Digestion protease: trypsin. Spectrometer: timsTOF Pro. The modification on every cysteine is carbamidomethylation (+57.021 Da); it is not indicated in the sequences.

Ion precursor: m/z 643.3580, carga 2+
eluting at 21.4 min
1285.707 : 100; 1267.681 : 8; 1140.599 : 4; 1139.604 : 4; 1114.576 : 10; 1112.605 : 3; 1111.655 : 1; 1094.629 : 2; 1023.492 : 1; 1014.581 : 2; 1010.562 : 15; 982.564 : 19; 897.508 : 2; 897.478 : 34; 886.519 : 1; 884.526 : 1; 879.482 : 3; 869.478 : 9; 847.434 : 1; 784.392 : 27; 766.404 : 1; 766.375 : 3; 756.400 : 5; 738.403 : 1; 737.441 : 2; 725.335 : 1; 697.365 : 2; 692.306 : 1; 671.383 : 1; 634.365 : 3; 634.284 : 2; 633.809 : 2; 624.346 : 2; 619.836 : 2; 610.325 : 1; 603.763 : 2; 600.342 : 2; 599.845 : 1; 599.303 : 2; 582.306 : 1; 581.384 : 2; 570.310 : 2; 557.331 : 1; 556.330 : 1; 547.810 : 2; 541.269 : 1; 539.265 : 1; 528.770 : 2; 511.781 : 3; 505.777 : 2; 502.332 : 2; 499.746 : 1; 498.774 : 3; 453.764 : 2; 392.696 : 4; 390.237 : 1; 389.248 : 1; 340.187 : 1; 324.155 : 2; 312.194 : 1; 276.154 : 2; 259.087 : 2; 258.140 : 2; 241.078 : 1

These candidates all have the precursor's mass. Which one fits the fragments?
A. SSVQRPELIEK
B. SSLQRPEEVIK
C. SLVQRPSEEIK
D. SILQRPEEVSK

Pick A, SSVQRPELIEK. b and y ions that find a matching peak: 13 for A, 5 for B, 4 for C and 3 for D.

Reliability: confident
Matched peaks:
258.140,y2-H2O
276.154,y2
340.187,PEL internal
392.696,b7++
502.332,y4
505.777,b9++
541.269,b5-NH3
547.810,y9-NH3++
556.330,y9++
570.310,b10++
599.845,y10++
634.365,p-H2O++
756.400,a7
766.375,b7-H2O
784.392,b7
869.478,a8
879.482,b8-H2O
884.526,y7
897.478,b8
982.564,a9
1010.562,b9
1094.629,y9-NH3
1111.655,y9
1139.604,b10
1140.599,b10 isotope
1285.707,p